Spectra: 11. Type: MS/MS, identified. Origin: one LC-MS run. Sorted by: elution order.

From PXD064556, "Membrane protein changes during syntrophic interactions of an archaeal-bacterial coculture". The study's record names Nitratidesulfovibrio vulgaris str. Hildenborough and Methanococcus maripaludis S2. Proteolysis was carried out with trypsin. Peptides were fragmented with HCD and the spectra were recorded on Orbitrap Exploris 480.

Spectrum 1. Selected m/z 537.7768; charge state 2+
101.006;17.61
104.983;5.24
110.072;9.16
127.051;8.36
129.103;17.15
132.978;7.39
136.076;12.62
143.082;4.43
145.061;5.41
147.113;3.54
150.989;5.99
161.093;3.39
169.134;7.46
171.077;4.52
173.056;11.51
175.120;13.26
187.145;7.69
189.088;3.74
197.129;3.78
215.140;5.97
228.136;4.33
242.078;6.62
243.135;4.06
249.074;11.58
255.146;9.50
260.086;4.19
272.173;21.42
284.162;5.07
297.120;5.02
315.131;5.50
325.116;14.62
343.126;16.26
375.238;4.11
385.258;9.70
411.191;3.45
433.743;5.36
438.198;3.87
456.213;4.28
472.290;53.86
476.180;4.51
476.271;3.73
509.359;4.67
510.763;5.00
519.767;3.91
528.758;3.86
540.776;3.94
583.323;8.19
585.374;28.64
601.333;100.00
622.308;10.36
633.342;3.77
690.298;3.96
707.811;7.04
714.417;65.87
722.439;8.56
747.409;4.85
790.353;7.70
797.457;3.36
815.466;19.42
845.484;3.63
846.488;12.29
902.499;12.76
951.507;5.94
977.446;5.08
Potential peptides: {"GDSTLESLPR": "secure"}
Chemical formula: C44H75N13O18; Precursor mass error: +3.5 ppm; Bond coverage: 8 of 9; Organism: Nitratidesulfovibrio vulgaris; Order taken from the database: G1-D2
Fragment matches: 145.06 -> a2; 161.09 -> internal-ST-CO; 171.08 -> internal-ST-H2O; 173.06 -> b2; 175.12 -> y1; 187.15 -> internal-TL-CO; 189.09 -> internal-ST; 197.13 -> internal-TL-H2O; 215.14 -> internal-TL; 242.08 -> b3-H2O; 243.14 -> internal-LE; 255.15 -> y2-NH3; 260.09 -> b3; 272.17 -> y2; 343.13 -> b4-H2O; 385.26 -> y3; 456.21 -> b5-H2O; 472.29 -> y4; 583.32 -> y5-H2O; 601.33 -> y5; 690.30 -> b7; 714.42 -> y6; 797.46 -> y7-H2O; 815.47 -> y7; 902.50 -> y8

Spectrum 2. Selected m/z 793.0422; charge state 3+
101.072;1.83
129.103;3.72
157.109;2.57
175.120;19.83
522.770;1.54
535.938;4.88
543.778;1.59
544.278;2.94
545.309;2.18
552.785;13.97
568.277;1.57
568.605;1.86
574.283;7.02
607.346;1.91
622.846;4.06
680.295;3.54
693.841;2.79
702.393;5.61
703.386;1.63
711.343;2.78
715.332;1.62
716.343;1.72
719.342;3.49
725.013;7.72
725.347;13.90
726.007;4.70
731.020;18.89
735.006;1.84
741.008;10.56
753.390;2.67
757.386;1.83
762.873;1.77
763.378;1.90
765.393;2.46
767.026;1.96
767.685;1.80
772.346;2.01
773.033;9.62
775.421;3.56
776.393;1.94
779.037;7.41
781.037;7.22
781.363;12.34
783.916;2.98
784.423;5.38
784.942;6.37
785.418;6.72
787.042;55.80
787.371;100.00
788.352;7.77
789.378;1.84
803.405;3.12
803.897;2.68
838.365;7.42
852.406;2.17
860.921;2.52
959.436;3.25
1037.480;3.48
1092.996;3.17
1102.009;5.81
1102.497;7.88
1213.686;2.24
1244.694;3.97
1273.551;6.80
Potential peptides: {"ADQQVDDRVMDRMDLERER": "secure"}
Chemical formula: C93H157N33O36S2; Precursor mass error: +5.8 ppm; Bond coverage: 10 of 18; Organism: Nitratidesulfovibrio vulgaris; Order taken from the database: A1-D2, Q3-D6, V9-D11, M13-D14, L15-E16
Fragment matches: 101.07 -> immonium Q; 157.11 -> y1-H2O; 175.12 -> y1; 543.78 -> y8-H2O²⁺; 552.79 -> y8²⁺; 702.39 -> y5; 715.33 -> b12²⁺; 716.34 -> y11-H2O²⁺; 725.35 -> y11²⁺; 731.02 -> y17³⁺; 787.04 -> parent-H2O³⁺; 787.37 -> parent-NH3³⁺; 803.41 -> y12²⁺; 838.37 -> b14²⁺; 852.41 -> y13-NH3²⁺; 860.92 -> y13²⁺; 959.44 -> b16²⁺; 1037.48 -> b17²⁺; 1093.00 -> b18-H2O²⁺; 1102.01 -> b18²⁺; 1273.55 -> b11

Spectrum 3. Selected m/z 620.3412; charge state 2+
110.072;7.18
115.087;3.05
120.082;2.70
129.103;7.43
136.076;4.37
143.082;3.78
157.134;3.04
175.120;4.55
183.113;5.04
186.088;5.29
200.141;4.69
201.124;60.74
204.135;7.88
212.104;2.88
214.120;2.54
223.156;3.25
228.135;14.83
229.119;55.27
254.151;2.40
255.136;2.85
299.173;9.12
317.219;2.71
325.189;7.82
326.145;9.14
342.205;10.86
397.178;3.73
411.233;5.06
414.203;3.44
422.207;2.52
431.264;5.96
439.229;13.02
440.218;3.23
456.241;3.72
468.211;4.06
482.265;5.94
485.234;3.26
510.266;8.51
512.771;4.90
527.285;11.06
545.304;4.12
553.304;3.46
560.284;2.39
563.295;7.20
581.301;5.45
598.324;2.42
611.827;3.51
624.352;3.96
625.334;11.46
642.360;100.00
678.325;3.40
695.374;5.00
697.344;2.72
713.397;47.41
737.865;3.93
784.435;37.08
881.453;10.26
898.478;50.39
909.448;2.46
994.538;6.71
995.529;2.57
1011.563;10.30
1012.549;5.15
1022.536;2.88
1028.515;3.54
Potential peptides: {"DLLNAAPNNLGK": "secure"}
Chemical formula: C53H90N16O18; Precursor mass error: +4.8 ppm; Bond coverage: 9 of 11; Organism: Nitratidesulfovibrio vulgaris; Order taken from the database: D1-L2, G11-K12
Fragment matches: 115.09 -> internal-AA-CO; 129.10 -> y1-H2O; 143.08 -> internal-AA; 186.09 -> internal-NA; 200.14 -> internal-LN-CO; 201.12 -> a2; 204.14 -> y2; 212.10 -> internal-PN; 228.14 -> internal-LN; 229.12 -> b2; 299.17 -> internal-LNA; 317.22 -> y3; 326.15 -> internal-PNN; 342.21 -> b3; 431.26 -> y4; 439.23 -> internal-PNNL; 527.29 -> b5; 545.30 -> y5; 581.30 -> b6-NH3; 598.32 -> b6; 611.83 -> parent-NH3²⁺; 625.33 -> y6-NH3; 642.36 -> y6; 695.37 -> b7; 713.40 -> y7; 784.44 -> y8; 881.45 -> y9-NH3; 898.48 -> y9; 994.54 -> y10-NH3; 1011.56 -> y10

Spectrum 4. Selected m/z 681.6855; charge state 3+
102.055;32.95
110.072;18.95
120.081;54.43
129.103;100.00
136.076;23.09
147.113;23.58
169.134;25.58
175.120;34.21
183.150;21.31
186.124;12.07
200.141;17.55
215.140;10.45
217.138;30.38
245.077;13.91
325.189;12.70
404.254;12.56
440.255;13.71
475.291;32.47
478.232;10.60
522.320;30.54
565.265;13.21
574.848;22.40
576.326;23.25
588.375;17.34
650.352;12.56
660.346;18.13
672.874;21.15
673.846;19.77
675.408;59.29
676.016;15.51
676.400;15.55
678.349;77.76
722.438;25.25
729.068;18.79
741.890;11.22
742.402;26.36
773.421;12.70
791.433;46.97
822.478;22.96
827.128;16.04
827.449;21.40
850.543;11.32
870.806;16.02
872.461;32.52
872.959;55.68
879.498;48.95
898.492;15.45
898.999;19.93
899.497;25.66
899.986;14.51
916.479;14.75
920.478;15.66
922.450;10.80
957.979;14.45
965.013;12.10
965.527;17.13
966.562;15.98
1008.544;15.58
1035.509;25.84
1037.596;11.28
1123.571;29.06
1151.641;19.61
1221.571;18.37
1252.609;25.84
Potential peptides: {"KAYDSIIEDEGFSIAKEK": "secure"}
Chemical formula: C91H143N21O32; Precursor mass error: +6.8 ppm; Bond coverage: 15 of 17; Organism: Nitratidesulfovibrio vulgaris; Order taken from the database: Y3-D4, K16-E17
Fragment matches: 102.06 -> immonium E; 120.08 -> immonium F; 129.10 -> y1-H2O; 136.08 -> immonium Y; 147.11 -> y1; 200.14 -> b2; 245.08 -> internal-ED; 404.25 -> y3; 440.26 -> y8²⁺; 475.29 -> y4; 478.23 -> b4; 565.27 -> b5; 588.38 -> y5; 650.35 -> a6; 660.35 -> b6-H2O; 675.41 -> y6; 676.02 -> parent-NH3³⁺; 678.35 -> b6; 773.42 -> b7-H2O; 791.43 -> b7; 822.48 -> y7; 879.50 -> y8; 920.48 -> b8; 922.45 -> y16²⁺; 957.98 -> y17²⁺; 1008.54 -> y9; 1035.51 -> b9; 1123.57 -> y10; 1221.57 -> b11; 1252.61 -> y11

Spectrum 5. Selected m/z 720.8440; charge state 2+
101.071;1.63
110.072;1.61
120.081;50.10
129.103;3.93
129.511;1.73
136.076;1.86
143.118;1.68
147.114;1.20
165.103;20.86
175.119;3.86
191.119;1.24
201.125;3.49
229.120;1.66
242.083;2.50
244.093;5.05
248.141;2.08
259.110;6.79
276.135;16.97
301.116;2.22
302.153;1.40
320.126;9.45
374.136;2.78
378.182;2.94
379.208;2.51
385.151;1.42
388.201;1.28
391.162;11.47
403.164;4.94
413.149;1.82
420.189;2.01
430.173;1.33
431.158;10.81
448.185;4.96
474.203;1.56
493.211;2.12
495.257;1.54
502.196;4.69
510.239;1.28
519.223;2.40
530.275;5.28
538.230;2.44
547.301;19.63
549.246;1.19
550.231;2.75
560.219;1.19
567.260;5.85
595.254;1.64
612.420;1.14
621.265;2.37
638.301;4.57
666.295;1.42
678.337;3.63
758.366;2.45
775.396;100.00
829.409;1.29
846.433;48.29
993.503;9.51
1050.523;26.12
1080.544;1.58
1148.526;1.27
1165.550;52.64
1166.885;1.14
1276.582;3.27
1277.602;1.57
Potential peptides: {"FQDGFAPMPAGFR": "secure"}
Chemical formula: C67H93N17O17S; Precursor mass error: +5.4 ppm; Bond coverage: 9 of 12; Organism: Nitratidesulfovibrio vulgaris; Order taken from the database: F1-Q2, P9-A10, G11-F12
Fragment matches: 101.07 -> immonium Q; 120.08 -> immonium F; 175.12 -> y1; 244.09 -> internal-QD; 248.14 -> a2; 259.11 -> b2-NH3; 276.14 -> b2; 301.12 -> internal-QDG; 320.13 -> internal-DGF; 374.14 -> b3-NH3; 379.21 -> y3; 388.20 -> y7²⁺; 391.16 -> b3; 420.19 -> a4; 430.17 -> b4-H2O; 431.16 -> b4-NH3; 448.19 -> b4; 530.28 -> y5-NH3; 547.30 -> y5; 567.26 -> a5; 595.25 -> b5; 638.30 -> y12-H2O²⁺; 666.30 -> b6; 678.34 -> y6; 758.37 -> y7-NH3; 775.40 -> y7; 829.41 -> y8-NH3; 846.43 -> y8; 993.50 -> y9; 1050.52 -> y10; 1148.53 -> y11-NH3; 1165.55 -> y11; 1276.58 -> y12-NH3

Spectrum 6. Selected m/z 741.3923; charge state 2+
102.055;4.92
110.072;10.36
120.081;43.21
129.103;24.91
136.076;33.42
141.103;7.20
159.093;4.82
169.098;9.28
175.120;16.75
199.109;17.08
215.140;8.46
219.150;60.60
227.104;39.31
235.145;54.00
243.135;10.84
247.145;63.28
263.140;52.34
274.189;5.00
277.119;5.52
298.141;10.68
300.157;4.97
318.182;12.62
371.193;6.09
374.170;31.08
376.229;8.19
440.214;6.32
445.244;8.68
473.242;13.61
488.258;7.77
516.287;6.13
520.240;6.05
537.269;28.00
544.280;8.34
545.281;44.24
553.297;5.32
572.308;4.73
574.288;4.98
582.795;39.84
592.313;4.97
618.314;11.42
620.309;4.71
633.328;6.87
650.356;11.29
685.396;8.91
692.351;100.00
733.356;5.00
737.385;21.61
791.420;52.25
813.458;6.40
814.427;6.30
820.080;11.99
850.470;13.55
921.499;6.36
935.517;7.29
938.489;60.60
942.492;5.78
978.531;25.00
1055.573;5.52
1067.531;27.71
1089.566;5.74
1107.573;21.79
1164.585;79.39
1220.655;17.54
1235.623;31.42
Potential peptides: {"FVAPEFVFGNGAAR": "probable"}
Chemical formula: C70H100N18O18; Precursor mass error: +16.0 ppm; Bond coverage: 9 of 13; Organism: Nitratidesulfovibrio vulgaris; Order taken from the database: F1-V2, N10-A13
Fragment matches: 102.06 -> immonium E; 120.08 -> immonium F; 141.10 -> internal-AP-CO; 169.10 -> internal-AP; 175.12 -> y1; 199.11 -> internal-PE-CO; 219.15 -> a2; 227.10 -> internal-PE; 247.15 -> b2; 277.12 -> internal-EF; 298.14 -> internal-APE; 318.18 -> b3; 374.17 -> internal-PEF; 473.24 -> internal-PEFV; 488.26 -> y5; 516.29 -> a5; 544.28 -> b5; 545.28 -> y6; 574.29 -> y11-NH3²⁺; 582.80 -> y11²⁺; 618.31 -> y12²⁺; 620.31 -> internal-PEFVF; 692.35 -> y7; 791.42 -> y8; 938.49 -> y9; 1067.53 -> y10; 1164.59 -> y11; 1235.62 -> y12
Probable second peptide in the scan: YVIEGALSIKDQF [z=2] - 263.14 -> b2; 537.27 -> y4; 633.33 -> b6; 650.36 -> y5; 737.39 -> y6; 850.47 -> y7; 978.53 -> y9; 1107.57 -> y10; 1220.66 -> y11

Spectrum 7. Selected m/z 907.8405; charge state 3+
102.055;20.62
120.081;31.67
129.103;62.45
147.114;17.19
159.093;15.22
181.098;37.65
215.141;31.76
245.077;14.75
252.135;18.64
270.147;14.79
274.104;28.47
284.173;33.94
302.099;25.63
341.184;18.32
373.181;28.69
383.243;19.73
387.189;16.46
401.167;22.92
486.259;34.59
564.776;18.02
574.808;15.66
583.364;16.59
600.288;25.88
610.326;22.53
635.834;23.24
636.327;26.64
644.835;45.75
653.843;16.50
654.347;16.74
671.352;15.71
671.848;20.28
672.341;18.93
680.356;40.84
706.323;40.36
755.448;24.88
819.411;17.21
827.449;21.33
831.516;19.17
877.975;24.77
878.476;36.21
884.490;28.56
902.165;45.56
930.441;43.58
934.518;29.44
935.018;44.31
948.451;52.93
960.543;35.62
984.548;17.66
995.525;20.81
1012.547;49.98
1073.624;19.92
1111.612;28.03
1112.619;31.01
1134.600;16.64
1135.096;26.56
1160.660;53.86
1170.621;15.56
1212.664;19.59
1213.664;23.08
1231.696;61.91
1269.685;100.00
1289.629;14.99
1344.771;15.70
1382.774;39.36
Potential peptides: {"QQLQHIIATDASAIASIESNIEKLK": "probable"}
Chemical formula: C118H201N33O40; Precursor mass error: +10.6 ppm; Bond coverage: 10 of 24; Organism: Nitratidesulfovibrio vulgaris; Order taken from the database: Q1-Q4, H5-D10, E18-L24
Fragment matches: 102.06 -> immonium E; 129.10 -> y1-H2O; 147.11 -> y1; 274.10 -> internal-DAS; 574.81 -> b10²⁺; 610.33 -> b11²⁺; 644.84 -> b12-H2O²⁺; 653.84 -> b12²⁺; 654.35 -> b12²⁺ iso1; 680.36 -> b13-H2O²⁺; 902.17 -> parent-NH3³⁺; 960.54 -> y8; 1073.62 -> y9; 1112.62 -> y21²⁺; 1160.66 -> y10; 1231.70 -> y11; 1344.77 -> y12
Probable second peptide in the scan: EIKWDFEPTAAAGDEVITGDVIGTVQETASIVHK [z=4] - 284.17 -> y2; 383.24 -> y3; 672.34 -> b5; 755.45 -> y7; 819.41 -> b6; 884.49 -> y8; 948.45 -> b7; 1012.55 -> y9; 1111.61 -> y10; 1212.66 -> y11; 1269.69 -> y12; 1382.77 -> y13

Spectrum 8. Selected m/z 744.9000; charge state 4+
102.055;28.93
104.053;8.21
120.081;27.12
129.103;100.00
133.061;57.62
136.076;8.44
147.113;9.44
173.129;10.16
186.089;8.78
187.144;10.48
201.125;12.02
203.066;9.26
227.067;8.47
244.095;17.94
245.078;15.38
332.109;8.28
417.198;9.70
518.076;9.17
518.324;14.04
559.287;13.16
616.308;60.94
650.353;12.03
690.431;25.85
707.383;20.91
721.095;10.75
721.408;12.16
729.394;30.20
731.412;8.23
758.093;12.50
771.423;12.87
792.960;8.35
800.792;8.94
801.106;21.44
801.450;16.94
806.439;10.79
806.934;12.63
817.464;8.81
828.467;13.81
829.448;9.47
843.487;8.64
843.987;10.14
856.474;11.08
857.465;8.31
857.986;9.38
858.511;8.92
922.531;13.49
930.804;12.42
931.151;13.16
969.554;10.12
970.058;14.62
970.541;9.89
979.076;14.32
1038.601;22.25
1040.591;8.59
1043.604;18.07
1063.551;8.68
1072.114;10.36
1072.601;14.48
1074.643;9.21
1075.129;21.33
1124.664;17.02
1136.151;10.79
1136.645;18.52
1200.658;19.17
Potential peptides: {"SSLEILKNKAEKFLLELEGQELSDEN": "probable"}
Chemical formula: C130H214N32O47; Precursor mass error: +12.4 ppm; Bond coverage: 8 of 25; Organism: Methanococcus maripaludis; Order taken from the database: S1-E4, I5-E16, L22-E25
Fragment matches: 102.06 -> immonium E; 120.08 -> immonium F; 133.06 -> y1; 244.10 -> y2-H2O; 245.08 -> y2-NH3; 332.11 -> internal-SDE; 417.20 -> b4; 792.96 -> b14-NH3²⁺; 922.53 -> b16²⁺; 970.06 -> b17-H2O²⁺; 970.54 -> b17-NH3²⁺; 979.08 -> b17²⁺; 1043.60 -> b18²⁺; 1072.11 -> b19²⁺; 1136.15 -> b20²⁺; 1136.65 -> b20²⁺ iso1; 1200.66 -> b21²⁺
Probable second peptide in the scan: SLKDAAKDLEEVLQAVKVPLVIGGSGNPK [z=4] - 147.11 -> y1; 201.13 -> b2; 559.29 -> y6; 616.31 -> y7; 729.39 -> y8; 828.47 -> y9; 829.45 -> b8; 1038.60 -> y11

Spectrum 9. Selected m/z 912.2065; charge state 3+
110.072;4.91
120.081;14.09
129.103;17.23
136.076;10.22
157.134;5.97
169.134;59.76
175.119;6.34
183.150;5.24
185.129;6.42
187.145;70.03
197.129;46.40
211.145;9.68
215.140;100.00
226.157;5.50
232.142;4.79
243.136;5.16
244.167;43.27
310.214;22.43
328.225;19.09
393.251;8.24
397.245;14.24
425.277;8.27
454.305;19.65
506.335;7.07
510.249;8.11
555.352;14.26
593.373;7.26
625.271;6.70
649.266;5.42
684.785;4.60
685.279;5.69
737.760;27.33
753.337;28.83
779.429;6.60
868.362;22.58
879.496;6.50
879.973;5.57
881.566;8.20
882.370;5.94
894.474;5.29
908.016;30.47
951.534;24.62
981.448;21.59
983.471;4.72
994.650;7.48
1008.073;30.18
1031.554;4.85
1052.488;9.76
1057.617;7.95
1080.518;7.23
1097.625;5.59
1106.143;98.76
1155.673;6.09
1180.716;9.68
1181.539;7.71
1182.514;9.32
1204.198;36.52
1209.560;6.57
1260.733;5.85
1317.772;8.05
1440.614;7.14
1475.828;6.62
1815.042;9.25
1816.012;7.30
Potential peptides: {"TIIPVPVLSPELSAHWINLVTPIPK": "secure"}
Chemical formula: C131H212N30O33; Precursor mass error: +5.2 ppm; Bond coverage: 13 of 24; Organism: Nitratidesulfovibrio vulgaris; Order taken from the database: T1-I2, P10-A14, W16-V20, P22-I23, P24-K25
Fragment matches: 110.07 -> immonium H; 129.10 -> y1-H2O; 183.15 -> internal-IP-CO; 187.15 -> a2; 197.13 -> b2-H2O; 211.15 -> internal-IP; 215.14 -> b2; 226.16 -> y2-H2O; 243.14 -> internal-EL; 244.17 -> y2; 310.21 -> b3-H2O; 328.23 -> b3; 393.25 -> internal-PVPV; 397.25 -> internal-PVLS; 425.28 -> b4; 454.31 -> y4; 506.34 -> b5-H2O; 555.35 -> y5; 593.37 -> internal-PVPVLS; 908.02 -> y16²⁺; 951.53 -> y17²⁺; 1008.07 -> y18²⁺; 1057.62 -> y19²⁺; 1097.63 -> y20-NH3²⁺; 1106.14 -> y20²⁺; 1155.67 -> y21²⁺; 1180.72 -> y10; 1204.20 -> y22²⁺; 1260.73 -> y23²⁺; 1317.77 -> y11
Probable second peptide in the scan: GFGFVEMNDGDAGAAIEALDGADFMGR [z=3] - 175.12 -> y1; 232.14 -> y2; 510.25 -> y4; 753.34 -> y7; 868.36 -> y8; 981.45 -> y9; 1052.49 -> y10; 1181.54 -> y11

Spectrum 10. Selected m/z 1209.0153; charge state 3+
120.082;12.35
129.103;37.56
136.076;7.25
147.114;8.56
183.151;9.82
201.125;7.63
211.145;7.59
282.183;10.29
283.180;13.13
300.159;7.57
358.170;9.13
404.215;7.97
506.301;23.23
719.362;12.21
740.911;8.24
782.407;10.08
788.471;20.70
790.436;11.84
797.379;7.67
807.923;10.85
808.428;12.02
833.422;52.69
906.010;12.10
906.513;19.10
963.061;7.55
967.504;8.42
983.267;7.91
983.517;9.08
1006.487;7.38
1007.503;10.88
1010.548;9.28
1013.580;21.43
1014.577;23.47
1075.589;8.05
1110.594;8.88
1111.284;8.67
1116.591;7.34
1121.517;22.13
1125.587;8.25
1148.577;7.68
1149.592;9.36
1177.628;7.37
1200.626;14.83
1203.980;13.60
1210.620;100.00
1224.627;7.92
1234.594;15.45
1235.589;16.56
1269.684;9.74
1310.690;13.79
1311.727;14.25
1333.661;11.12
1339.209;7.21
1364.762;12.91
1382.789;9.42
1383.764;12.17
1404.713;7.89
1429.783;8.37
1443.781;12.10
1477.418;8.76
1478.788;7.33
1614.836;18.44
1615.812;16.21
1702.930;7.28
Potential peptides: {"SVNGIEVAKPFIAATVNVLSTMAGIQPQPGKPYVK": "probable"}
Chemical formula: C165H270N42O47S; Precursor mass error: +13.5 ppm; Bond coverage: 9 of 34; Organism: Nitratidesulfovibrio vulgaris; Order taken from the database: S1-G4, I5-V18, L19-S20, T21-M22, G24-Q26, P27-Q28, P29-K31, P32-V34
Fragment matches: 120.08 -> immonium F; 129.10 -> y1-H2O; 136.08 -> immonium Y; 147.11 -> y1; 283.18 -> internal-PGK; 300.16 -> internal-GIE; 358.17 -> b4; 506.30 -> y4; 740.91 -> b15-H2O²⁺; 788.47 -> y7; 790.44 -> b16-H2O²⁺; 807.92 -> y15²⁺; 808.43 -> y15²⁺ iso1; 906.01 -> b18²⁺; 906.51 -> b18²⁺ iso1; 1013.58 -> y9; 1014.58 -> y9 iso1; 1125.59 -> b11-NH3; 1177.63 -> b24-NH3²⁺; 1311.73 -> y12; 1382.79 -> y13; 1614.84 -> y15

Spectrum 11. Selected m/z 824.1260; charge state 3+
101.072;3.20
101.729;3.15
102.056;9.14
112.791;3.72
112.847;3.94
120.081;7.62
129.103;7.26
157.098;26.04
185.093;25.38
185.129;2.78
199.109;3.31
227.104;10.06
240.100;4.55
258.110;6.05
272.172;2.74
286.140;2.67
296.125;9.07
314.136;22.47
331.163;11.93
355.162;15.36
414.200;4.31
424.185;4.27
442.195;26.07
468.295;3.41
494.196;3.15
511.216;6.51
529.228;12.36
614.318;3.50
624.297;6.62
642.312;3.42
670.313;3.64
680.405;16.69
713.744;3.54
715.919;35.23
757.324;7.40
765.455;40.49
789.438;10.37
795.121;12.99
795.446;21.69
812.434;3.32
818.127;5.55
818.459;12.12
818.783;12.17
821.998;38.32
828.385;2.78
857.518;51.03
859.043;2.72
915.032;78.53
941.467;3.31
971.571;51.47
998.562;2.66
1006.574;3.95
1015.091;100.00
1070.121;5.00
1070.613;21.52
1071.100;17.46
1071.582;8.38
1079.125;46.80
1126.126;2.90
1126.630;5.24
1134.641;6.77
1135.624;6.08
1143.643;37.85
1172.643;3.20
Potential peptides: {"SPEQSLDALVAGLFTVFARPVPR": "secure"}
Chemical formula: C113H180N30O32; Precursor mass error: +7.4 ppm; Bond coverage: 12 of 22; Organism: Nitratidesulfovibrio vulgaris; Order taken from the database: S1-P2, G12-R19, P20-V21, P22-R23
Fragment matches: 101.07 -> immonium Q; 102.06 -> immonium E; 120.08 -> immonium F; 157.10 -> a2; 185.09 -> b2; 185.13 -> internal-AL; 199.11 -> internal-PE-CO; 227.10 -> internal-PE; 240.10 -> internal-EQ-H2O; 258.11 -> internal-EQ; 272.17 -> y2; 286.14 -> a3; 296.13 -> b3-H2O; 314.14 -> b3; 355.16 -> internal-PEQ; 414.20 -> a4; 424.19 -> b4-H2O; 442.20 -> b4; 468.30 -> y4; 511.22 -> b5-H2O; 529.23 -> b5; 614.32 -> a6; 624.30 -> b6-H2O; 642.31 -> b6; 670.31 -> internal-PEQSLD; 680.41 -> y12²⁺; 715.92 -> y13²⁺; 765.46 -> y14²⁺; 818.13 -> parent-H2O³⁺; 818.46 -> parent-NH3³⁺; 822.00 -> y15²⁺; 828.39 -> b8; 857.52 -> y16²⁺; 915.03 -> y17²⁺; 941.47 -> b9; 971.57 -> y18²⁺; 1006.57 -> y19-NH3²⁺; 1015.09 -> y19²⁺; 1070.12 -> y20-H2O²⁺; 1070.61 -> y20-NH3²⁺; 1079.13 -> y20²⁺; 1134.64 -> y21-H2O²⁺; 1143.64 -> y21²⁺